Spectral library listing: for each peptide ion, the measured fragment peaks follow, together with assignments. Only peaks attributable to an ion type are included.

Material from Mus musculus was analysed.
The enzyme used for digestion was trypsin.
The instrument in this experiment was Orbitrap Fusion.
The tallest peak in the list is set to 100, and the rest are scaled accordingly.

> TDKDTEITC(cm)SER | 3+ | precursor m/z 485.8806
653.2563;100 = y5,
552.2083;76 = y4,
690.2975;50 = b6,
391.1939;34 = y3,
175.1185;26 = y1,
460.2059;15 = b4,
766.3376;12 = y6,
158.0924;8 = y1-NH3
How sure: confident, 99%